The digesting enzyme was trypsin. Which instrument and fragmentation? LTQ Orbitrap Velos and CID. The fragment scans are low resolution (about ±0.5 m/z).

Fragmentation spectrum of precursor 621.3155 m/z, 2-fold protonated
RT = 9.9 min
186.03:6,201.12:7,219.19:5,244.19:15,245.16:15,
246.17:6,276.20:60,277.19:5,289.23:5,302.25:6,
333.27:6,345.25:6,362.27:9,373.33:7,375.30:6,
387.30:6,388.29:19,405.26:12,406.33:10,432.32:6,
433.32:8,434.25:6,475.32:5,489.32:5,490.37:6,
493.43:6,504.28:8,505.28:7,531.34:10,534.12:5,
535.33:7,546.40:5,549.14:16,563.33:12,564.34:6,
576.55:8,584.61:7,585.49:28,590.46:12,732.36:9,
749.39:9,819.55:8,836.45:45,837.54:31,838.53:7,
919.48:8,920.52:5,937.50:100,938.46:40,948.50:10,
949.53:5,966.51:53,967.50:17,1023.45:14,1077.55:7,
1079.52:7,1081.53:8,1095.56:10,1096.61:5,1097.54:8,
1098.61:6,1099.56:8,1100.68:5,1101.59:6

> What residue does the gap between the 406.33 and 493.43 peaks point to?
Gap of 87.10 observed, consistent with residue mass 87.03 for serine (S).

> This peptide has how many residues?
8 residues in total.

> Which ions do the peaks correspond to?
y2 276.20
y3 405.26
y6 749.39
y6^2+ 375.30
y7 836.45
b1 406.33
b2 493.43
b6 966.51
y3-H2O 387.30
y3-NH3 388.29
y6-NH3 732.36
b2-H2O 475.32
b5-H2O 819.55
b6-H2O 948.50
b6 isotope 967.50

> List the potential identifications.
- (itraq8)-TSQSEETR (prob. 0.95)

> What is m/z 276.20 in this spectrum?
The peak at m/z 276.20 belongs to y2, i.e. the last 2 residues (TR), charge 1+.

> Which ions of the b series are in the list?
b1, b2 and b6.

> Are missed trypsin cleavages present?
Missed cleavages: none.